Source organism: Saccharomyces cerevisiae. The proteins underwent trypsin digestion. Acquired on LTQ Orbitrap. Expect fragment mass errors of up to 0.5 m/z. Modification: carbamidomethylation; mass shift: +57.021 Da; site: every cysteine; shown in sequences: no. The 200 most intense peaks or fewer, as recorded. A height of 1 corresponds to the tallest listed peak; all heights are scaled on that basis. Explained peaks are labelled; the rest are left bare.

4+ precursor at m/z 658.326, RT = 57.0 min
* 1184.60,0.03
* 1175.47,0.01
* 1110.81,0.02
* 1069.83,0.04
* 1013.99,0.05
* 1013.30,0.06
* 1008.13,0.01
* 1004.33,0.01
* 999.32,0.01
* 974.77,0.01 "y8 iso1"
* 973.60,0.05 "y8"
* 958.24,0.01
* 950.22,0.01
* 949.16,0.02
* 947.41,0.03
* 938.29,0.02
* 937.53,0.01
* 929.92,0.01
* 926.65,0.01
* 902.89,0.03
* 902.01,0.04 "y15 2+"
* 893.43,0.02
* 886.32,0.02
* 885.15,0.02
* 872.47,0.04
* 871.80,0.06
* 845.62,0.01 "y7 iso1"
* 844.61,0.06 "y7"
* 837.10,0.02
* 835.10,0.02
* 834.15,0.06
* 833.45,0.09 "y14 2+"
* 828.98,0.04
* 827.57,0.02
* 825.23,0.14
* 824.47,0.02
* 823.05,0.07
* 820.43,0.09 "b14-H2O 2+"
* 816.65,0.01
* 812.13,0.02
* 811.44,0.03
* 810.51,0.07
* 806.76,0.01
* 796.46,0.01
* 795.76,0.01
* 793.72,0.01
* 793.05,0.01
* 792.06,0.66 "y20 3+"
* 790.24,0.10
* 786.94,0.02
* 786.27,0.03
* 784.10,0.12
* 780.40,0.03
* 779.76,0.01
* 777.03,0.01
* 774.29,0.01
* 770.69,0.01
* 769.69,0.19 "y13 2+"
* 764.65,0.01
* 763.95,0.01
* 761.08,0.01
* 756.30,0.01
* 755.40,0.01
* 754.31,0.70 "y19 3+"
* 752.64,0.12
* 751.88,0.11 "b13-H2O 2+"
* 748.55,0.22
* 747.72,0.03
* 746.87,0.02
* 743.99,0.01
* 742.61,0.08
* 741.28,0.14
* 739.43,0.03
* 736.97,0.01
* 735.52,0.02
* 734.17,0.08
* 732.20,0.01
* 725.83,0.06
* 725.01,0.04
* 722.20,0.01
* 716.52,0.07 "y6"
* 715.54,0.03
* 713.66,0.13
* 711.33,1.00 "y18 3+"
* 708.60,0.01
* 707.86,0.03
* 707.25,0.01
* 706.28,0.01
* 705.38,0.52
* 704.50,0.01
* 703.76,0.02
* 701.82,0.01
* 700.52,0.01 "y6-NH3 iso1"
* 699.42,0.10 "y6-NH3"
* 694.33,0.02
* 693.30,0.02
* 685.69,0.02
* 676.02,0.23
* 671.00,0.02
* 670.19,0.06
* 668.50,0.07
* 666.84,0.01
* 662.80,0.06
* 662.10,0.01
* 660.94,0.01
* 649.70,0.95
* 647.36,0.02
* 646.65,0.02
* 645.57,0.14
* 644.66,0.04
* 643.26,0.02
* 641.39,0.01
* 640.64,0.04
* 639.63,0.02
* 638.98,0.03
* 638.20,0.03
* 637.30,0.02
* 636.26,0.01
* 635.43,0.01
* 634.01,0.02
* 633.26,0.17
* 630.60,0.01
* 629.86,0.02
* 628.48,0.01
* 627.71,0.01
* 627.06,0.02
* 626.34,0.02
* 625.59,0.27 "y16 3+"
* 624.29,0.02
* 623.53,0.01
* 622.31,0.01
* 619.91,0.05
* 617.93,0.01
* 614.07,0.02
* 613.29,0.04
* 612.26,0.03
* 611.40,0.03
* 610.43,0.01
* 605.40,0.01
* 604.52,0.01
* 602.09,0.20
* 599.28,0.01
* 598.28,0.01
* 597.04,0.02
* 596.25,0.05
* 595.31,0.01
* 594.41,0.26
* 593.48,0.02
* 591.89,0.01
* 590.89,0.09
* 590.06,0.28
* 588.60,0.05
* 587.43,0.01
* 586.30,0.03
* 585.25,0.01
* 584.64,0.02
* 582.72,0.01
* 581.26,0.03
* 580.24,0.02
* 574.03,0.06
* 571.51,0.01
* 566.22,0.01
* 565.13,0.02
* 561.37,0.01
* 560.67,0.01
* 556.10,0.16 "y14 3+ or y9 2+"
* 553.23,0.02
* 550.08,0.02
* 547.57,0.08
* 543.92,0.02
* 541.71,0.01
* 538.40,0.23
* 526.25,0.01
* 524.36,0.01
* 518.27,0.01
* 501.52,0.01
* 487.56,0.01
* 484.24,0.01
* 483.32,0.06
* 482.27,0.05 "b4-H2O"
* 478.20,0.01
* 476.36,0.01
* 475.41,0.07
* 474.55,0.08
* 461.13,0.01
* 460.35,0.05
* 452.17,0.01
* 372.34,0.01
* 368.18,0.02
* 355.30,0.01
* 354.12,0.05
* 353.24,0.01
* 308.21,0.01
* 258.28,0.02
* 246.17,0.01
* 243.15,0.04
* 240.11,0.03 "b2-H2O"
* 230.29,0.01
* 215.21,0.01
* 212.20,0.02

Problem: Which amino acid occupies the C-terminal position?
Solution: Lysine, symbol K.

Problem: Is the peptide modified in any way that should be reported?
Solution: None.

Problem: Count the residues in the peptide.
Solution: It has 22 residues.

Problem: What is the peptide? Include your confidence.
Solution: QELEEQAHQAQLDHEQQITQVK
P(correct): 99%

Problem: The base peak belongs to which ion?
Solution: At m/z 711.33: y18 3+, corresponding to the last 18 residues (EQAHQAQLDHEQQITQVK), charge 3+.

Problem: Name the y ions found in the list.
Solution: y6, y7, y8, y13, y14, y15, y16, y18, y19 and y20.